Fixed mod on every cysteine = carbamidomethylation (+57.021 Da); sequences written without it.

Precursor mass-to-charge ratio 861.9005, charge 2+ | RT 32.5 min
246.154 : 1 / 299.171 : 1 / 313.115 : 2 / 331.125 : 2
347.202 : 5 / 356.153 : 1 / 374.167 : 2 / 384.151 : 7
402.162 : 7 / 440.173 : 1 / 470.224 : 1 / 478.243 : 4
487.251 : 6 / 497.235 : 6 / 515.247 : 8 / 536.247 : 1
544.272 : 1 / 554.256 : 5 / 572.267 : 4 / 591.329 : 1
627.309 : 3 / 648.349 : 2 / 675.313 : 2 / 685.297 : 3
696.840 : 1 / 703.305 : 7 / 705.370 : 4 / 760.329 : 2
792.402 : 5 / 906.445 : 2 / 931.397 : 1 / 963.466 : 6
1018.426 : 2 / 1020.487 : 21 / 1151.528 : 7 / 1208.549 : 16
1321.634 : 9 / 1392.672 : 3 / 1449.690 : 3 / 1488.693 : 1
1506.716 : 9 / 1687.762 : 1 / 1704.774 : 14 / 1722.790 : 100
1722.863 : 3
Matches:
1. SEGGALGMGGNSGGLMTAR - very strong, 99%
Modified residues: none; Elemental formula: C67H115N23O26S2; Theoretical neutral mass: 1721.7825 Da; Precursor error: +2.3 ppm; Intensity explained: 91%; Backbone bonds with an ion: 16 of 18; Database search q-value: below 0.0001; Taxon: Caulobacter vibrioides
Assignments: 246.15 [y2], 299.17 [GGAL internal], 313.12 [b4-H2O], 331.13 [b4], 347.20 [y3], 374.17 [a5], 384.15 [b5-H2O], 402.16 [b5], 478.24 [y4], 487.25 [a6], 497.24 [b6-H2O], 515.25 [b6], 544.27 [a7], 554.26 [b7-H2O], 572.27 [b7], 591.33 [y5], 648.35 [y6], 675.31 [a8], 685.30 [b8-H2O], 696.84 [y15++], 703.31 [b8], 705.37 [y7], 760.33 [b9], 792.40 [y8], 906.45 [y9], 931.40 [b11], 963.47 [y10], 1018.43 [b12], 1020.49 [y11], 1151.53 [y12], 1208.55 [y13], 1321.63 [y14], 1392.67 [y15], 1449.69 [y16], 1488.69 [y17-H2O], 1506.72 [y17], 1722.79 [prec]

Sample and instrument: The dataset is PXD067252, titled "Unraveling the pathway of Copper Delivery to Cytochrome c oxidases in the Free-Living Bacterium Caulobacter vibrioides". Taxonomy: Caulobacter vibrioides NA1000. Experimental condition: strain: NA1000; material: whole cells. Proteins were proteolysed with trypsin. The instrument was timsTOF Pro.